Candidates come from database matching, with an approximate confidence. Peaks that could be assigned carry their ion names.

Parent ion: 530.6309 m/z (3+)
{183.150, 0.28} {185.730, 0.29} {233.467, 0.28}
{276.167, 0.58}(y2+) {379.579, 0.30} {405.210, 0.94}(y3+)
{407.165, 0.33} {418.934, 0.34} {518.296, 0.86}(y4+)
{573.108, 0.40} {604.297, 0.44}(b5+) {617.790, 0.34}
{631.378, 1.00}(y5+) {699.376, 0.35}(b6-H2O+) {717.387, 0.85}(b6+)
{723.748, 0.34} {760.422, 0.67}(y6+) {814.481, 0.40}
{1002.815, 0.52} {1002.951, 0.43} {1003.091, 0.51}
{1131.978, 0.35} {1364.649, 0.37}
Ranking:
1) TPIEYLIELLETR [99%]
Modified residues: none
Calculated monoisotopic mass: 1588.8712 Da
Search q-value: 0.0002
Species: Saccharomyces cerevisiae
Neutral mass: 1588.871 Da
Order not fixed by the main ion series: T1-Y5, T12-R13

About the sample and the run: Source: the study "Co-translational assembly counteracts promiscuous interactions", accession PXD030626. The biological material was derived from Saccharomyces cerevisiae. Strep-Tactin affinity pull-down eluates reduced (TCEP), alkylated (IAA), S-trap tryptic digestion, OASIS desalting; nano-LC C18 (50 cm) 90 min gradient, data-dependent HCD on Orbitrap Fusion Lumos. Experimental condition: material: affinity pull-down eluate. Digestion: trypsin. Spectra from Orbitrap Fusion Lumos. Fragment m/z values are singly charged equivalents where a charge could be assigned, and as recorded otherwise.